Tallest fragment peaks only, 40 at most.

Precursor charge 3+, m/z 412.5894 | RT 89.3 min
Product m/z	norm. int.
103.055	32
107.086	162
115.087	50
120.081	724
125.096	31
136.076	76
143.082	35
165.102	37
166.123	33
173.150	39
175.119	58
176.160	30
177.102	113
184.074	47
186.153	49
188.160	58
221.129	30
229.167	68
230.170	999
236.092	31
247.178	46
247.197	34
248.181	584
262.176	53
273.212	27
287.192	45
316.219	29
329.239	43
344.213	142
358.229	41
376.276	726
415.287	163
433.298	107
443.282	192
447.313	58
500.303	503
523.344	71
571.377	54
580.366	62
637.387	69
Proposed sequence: [TMT6plex]-GGVGVGGFK[TMT6plex]
Estimated confidence: 0.99
Molecular formula: C51[13C]8H96N12[15N]2O14
Fragment ions: 120.08 (Imm-F), 230.17 (whole tag), 262.18 (y2++), 287.19 (b1), 316.22 (a2), 344.21 (b2), 376.28 (y1), 415.29 (a3), 443.28 (b3), 500.30 (b4), 523.34 (y2), 580.37 (y3), 637.39 (y4)

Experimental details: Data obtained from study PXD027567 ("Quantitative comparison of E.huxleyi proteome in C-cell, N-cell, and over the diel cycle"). Species of origin: Emiliania huxleyi. Enzyme used for proteolysis: trypsin. Measured on Q Exactive HF (HCD).